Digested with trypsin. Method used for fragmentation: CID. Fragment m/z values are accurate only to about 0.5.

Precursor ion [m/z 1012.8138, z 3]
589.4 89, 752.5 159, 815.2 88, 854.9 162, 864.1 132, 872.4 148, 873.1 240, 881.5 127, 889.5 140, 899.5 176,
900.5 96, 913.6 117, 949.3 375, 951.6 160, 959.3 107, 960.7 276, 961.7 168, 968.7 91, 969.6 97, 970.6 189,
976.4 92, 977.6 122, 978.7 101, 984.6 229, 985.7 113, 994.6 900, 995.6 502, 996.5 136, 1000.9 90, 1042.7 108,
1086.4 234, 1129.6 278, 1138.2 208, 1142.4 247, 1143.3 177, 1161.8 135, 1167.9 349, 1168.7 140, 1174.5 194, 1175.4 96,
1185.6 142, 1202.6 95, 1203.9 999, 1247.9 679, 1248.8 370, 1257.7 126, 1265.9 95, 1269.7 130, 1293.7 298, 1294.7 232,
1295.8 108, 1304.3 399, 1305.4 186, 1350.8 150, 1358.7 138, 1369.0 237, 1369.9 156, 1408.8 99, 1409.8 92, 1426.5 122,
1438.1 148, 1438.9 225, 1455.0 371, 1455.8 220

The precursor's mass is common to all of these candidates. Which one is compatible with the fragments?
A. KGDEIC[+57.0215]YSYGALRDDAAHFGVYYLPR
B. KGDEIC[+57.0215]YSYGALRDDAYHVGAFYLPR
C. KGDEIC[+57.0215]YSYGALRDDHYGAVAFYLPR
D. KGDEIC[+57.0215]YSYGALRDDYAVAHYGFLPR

D, i.e. KGDEIC[+57.0215]YSYGALRDDYAVAHYGFLPR.

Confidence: confident
Interpreted peaks: 589.4 = y5 | 752.5 = y6 | 889.5 = y7 | 1293.7 = y11 | 1408.8 = y12 | 1042.7 = y18++ | 1086.4 = y19++ | 1167.9 = y20++ | 1247.9 = y21++ | 1304.3 = y22++ | 1369.0 = y23++ | 1426.5 = y24++ | 1455.0 = y25++ | 815.2 = b14++ | 872.4 = b15++ or y7-NH3 | 1294.7 = y11 13C | 1409.8 = y12 13C